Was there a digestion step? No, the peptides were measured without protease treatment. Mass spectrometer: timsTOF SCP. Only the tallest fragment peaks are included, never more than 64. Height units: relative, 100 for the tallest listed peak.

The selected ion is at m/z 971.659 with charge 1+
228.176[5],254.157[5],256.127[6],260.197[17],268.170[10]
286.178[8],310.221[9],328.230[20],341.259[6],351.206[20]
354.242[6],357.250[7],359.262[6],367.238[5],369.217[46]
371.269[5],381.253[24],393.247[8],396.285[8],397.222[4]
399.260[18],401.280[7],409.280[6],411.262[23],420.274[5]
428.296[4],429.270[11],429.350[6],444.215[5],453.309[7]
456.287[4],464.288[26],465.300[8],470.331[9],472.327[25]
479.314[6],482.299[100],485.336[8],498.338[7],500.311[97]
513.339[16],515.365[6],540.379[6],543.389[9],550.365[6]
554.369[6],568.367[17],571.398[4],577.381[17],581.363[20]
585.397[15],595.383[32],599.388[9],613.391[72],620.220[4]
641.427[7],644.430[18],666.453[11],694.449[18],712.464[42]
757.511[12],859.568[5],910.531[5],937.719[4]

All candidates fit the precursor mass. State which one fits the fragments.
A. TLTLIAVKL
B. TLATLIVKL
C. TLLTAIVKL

Answer: C, TLLTAIVKL.

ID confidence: near certain
Peak identities: 260.197 y2+, 268.170 int. LTA-H2O, 286.178 int. LTA, 328.230 b3+, 341.259 y3-H2O+, 359.262 y3+, 399.260 int. LLTA, 401.280 a4+, 411.262 b4-H2O+, 429.270 b4+, 482.299 b5-H2O+, 500.311 b5+, 543.389 y5+, 585.397 a6+, 595.383 b6-H2O+, 613.391 b6+, 644.430 y6+, 694.449 b7-H2O+, 712.464 b7+, 757.511 y7+